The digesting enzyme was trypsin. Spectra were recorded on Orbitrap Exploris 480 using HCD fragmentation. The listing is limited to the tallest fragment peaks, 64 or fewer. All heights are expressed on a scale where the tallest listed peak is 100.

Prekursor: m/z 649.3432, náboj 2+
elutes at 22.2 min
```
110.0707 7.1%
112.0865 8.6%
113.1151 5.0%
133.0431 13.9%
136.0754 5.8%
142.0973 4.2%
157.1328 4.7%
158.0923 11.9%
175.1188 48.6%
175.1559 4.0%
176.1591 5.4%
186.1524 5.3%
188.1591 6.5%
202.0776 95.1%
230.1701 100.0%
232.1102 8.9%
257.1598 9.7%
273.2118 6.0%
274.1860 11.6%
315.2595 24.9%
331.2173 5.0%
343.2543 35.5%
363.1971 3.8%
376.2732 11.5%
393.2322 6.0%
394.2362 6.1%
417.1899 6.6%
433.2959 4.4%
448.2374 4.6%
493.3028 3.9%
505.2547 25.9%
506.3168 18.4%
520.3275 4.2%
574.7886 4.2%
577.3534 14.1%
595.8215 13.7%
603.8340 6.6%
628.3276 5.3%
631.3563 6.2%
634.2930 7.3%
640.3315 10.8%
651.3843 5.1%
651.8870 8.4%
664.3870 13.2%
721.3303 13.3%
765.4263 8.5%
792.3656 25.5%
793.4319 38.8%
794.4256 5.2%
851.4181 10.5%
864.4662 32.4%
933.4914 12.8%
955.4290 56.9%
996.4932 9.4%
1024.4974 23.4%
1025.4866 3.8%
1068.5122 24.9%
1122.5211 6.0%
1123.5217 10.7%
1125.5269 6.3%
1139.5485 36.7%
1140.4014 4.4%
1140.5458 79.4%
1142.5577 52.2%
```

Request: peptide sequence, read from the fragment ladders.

The precursor at m/z 649.3432 with charge 2+ has a neutral mass of 1296.672 Da.

y series from the C-terminal end, starting value H2O + H+ (19.018):
y1 175.1188: +156.1010 = R
y2 274.1860: +99.0672 = V
y4 505.2547: +231.0687 = a gap that fits A + C(+57.02) (order open)
y5 634.2930: +129.0383 = E
y6 721.3303: +87.0373 = S
y7 792.3656: +71.0353 = A
y8 955.4290: +163.0634 = Y
From the final y ion to the full peptide (MH+): 342.25 = L/I with the terminal +229.16

b-ion ladder, read starting at the N-terminus, from a single proton (1.007):
b1 343.2543: +342.2470 = L/I with the terminal +229.16
b2 506.3168: +163.0625 = Y
b3 577.3534: +71.0366 = A
b4 664.3870: +87.0336 = S
b5 793.4319: +129.0449 = E
b6 864.4662: +71.0343 = A
b7 1024.4974: +160.0312 = C(+57.02)
The last b ion falls 255.17 short of MH+ minus water, which corresponds to a gap that fits R + V (order open)

The assignment is (+229.16)-LYASEAC(+57.02)VR, and calculation gives its mass as 1296.670 Da. The masses do not tell L from I, so that choice is not read from the ladders.

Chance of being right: 99%
Ion assignments:
- imm(R-17), 112.0865
- imm(C(cam)), 133.0431
- imm(Y), 136.0754
- y1-17, 158.0923
- y1, 175.1188
- tag ion, 230.1701
- y2-17, 257.1598
- y2, 274.1860
- a1, 315.2595
- b1, 343.2543
- y3-17, 417.1899
- y4, 505.2547
- b2, 506.3168
- b3, 577.3534
- y5, 634.2930
- precursor-18^2, 640.3315
- b4, 664.3870
- y6, 721.3303
- y7, 792.3656
- b5, 793.4319
- b6, 864.4662
- y8, 955.4290
- b7, 1024.4974